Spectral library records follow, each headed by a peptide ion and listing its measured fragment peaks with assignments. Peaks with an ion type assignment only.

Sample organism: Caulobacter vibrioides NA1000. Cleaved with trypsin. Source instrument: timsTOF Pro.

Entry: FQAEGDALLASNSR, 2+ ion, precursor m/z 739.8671
• 248.14  7 [a2]
• 259.11  13 [b2-NH3]
• 262.15  8 [y2]
• 276.13  65 [b2]
• 330.14  7 [b3-NH3]
• 347.17  63 [b3]
• 373.13  12 [internal-AEGD]
• 376.19  10 [y3]
• 448.22  12 [a4]
• 459.19  12 [b4-NH3]
• 463.23  62 [y4]
• 476.21  29 [b4]
• 534.26  100 [y5]
• 630.25  15 [b6-H2O]
• 647.35  95 [y6]
• 648.26  18 [b6]
• 691.30  6 [a7]
• 701.29  7 [b7-H2O]
• 719.30  12 [b7]
• 760.43  53 [y7]
• 814.37  10 [b8-H2O]
• 831.47  44 [y8]
• 832.38  14 [b8]
• 946.50  19 [y9]
• 1003.52  85 [y10]
• 1132.56  54 [y11]
• 1203.60  94 [y12]
• 1313.63  26 [y13-H2O]
• 1478.72  48 [precursor]
Match probability: 99%

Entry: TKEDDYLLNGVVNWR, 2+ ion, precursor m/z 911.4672
• 230.15  2 [b2]
• 474.22  1 [b4]
• 475.23  4 [y3]
• 571.24  1 [b5-H2O]
• 574.31  4 [y4]
• 589.25  4 [b5]
• 730.39  1 [y6]
• 844.45  5 [y7]
• 865.40  4 [b7]
• 902.96  2 [precursor-NH3²⁺]
• 957.53  7 [y8]
• 978.48  2 [b8]
• 1070.61  3 [y9]
• 1092.52  1 [b9]
• 1233.67  1 [y10]
• 1720.87  2 [y14]
• 1821.92  100 [precursor]
Match probability: 90%

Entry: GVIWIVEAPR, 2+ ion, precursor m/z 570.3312
• 255.15  7 [y2-NH3]
• 270.18  12 [b3]
• 272.17  19 [y2]
• 300.17  7 [internal-IW]
• 326.18  3 [y3-NH3]
• 343.21  16 [y3]
• 428.26  2 [a4]
• 435.75  3 [y7²⁺]
• 454.24  3 [y4-H2O]
• 456.26  10 [b4]
• 472.25  23 [y4]
• 684.40  100 [y6]
• 870.48  67 [y7]
• 983.57  13 [y8]
Match probability: 99%

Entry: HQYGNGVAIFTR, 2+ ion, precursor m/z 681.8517
• 266.12  82 [b2]
• 423.24  39 [y3]
• 429.18  12 [b3]
• 463.19  14 [internal-QYGN]
• 604.81  16 [y11-NH3²⁺]
• 763.45  37 [y7]
• 827.37  15 [b8]
• 1097.58  100 [y10]
• 1225.62  25 [y11]
Match probability: 99%

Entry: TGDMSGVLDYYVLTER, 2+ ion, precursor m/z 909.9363
• 274.10  31 [b3]
• 304.16  8 [y2]
• 377.15  8 [a4]
• 405.14  15 [b4]
• 405.21  23 [y3]
• 474.16  5 [b5-H2O]
• 492.18  21 [b5]
• 518.30  42 [y4]
• 531.18  10 [b6-H2O]
• 549.20  15 [b6]
• 617.36  22 [y5]
• 620.27  16 [a7]
• 630.26  31 [b7-H2O]
• 648.26  61 [b7]
• 761.35  24 [b8]
• 773.38  5 [y13²⁺]
• 780.43  31 [y6]
• 876.38  12 [b9]
• 943.49  28 [y7]
• 1039.44  7 [b10]
• 1058.52  48 [y8]
• 1171.60  54 [y9]
• 1270.66  7 [y10]
• 1327.68  7 [y11]
• 1414.72  11 [y12]
• 1818.86  100 [precursor]
Match probability: 99%